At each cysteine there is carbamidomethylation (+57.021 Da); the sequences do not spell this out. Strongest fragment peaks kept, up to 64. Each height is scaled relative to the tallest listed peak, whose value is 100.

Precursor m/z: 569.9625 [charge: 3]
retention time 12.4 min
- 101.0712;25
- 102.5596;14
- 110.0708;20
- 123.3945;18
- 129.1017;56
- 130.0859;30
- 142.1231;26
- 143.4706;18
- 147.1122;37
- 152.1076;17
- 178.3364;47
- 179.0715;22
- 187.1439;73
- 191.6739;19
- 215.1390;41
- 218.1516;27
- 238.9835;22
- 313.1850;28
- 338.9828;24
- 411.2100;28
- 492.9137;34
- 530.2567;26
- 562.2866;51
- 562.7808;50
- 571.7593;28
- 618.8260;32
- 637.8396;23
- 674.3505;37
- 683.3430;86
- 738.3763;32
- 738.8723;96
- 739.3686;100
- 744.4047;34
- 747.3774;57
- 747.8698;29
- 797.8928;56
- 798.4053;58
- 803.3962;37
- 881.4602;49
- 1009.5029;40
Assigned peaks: 101.0712 = imm(Q), 110.0708 = imm(H), 129.1017 = y1-18, 130.0859 = y1-17, 147.1122 = y1, 187.1439 = a2, 215.1390 = b2, 218.1516 = y2, 562.2866 = y10(2+), 618.8260 = y11(2+), 674.3505 = y12-18(2+), 683.3430 = y12(2+), 738.3763 = y13-18(2+), 738.8723 = y13-17(2+), 739.3686 = y13-17(2+) iso1, 744.4047 = y7, 747.3774 = y13(2+), 797.8928 = y14(2+), 881.4602 = y8, 1009.5029 = y9
Likeliest peptide: LTQELNQHAQQQAAK (near certain, 99%)
Chemical formula: C71H118N24O25
Calculated mass: 1706.8700 Da
Error: -2.5 ppm
Explained intensity: 63%
Backbone bonds with an ion: 10 of 14
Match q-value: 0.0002
Taxon: Vibrio cholerae
Neutral mass: 1706.866 Da

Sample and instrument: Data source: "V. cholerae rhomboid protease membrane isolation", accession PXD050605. Organism of origin: Vibrio cholerae O1 biovar El Tor str. N16961. Cells lysed by French Press, membranes pelleted by ultracentrifugation, SDS-PAGE gel cut into 10 bands, in-gel trypsin digestion, nanoLC-MS/MS on Orbitrap Fusion Lumos, data-dependent acquisition. Sample conditions: strain: N16961; material: membrane fraction; fraction: gel band 10. The digestion used trypsin. Spectra were acquired on Orbitrap Fusion Lumos.